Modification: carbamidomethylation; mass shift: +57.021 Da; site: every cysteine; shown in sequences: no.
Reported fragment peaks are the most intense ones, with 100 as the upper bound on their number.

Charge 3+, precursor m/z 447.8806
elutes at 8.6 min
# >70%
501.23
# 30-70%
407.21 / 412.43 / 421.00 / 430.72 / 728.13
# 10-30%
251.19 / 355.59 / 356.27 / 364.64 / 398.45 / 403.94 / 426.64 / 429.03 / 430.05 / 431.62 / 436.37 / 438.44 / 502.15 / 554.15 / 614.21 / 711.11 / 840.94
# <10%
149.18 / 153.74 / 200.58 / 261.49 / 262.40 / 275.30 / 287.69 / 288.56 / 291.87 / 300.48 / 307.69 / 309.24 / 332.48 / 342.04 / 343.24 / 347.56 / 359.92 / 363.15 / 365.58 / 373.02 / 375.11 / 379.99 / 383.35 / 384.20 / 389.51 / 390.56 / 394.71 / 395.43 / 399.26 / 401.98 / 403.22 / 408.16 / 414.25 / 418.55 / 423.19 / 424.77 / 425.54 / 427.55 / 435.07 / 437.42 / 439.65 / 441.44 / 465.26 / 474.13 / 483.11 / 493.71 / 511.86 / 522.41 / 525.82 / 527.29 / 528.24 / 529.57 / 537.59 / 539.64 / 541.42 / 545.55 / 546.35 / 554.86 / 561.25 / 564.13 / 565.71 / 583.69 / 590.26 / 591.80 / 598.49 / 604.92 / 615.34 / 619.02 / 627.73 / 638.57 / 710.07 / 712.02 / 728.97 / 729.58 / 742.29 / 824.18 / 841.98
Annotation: 251.19 y5(2+), 355.59 b7-18(2+), 364.64 b7(2+), 403.94 y4, 421.00 b8(2+), 429.03 b4, 501.23 y5, 502.15 y5 M+1, 614.21 y6, 615.34 y6 M+1, 728.13 b7, 728.97 b7 M+1, 742.29 y7
Putative peptide: SM(ox)GHNGQIPEGAK
Est. probability: 99%
Mods: oxidation on M2
Chemical formula: C54H88N18O20S
Calculated mass: 1340.6143 Da
Precursor error: +4.2 ppm
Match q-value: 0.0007
Species: Trichococcus patagoniensis
Measured neutral mass: 1340.620 Da

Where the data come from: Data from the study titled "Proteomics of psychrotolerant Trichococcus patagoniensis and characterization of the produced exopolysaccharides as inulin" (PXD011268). The specimen is from Trichococcus patagoniensis. Sample details: strain: DSM 18806T; material: cells; treatment: growth at 0 °C; extract: French press lysate, in-gel tryptic digest; fraction: gel slice b. Digested with trypsin. How were the spectra acquired? On LTQ Orbitrap, using CID. Expect fragment mass errors of up to 0.5 m/z.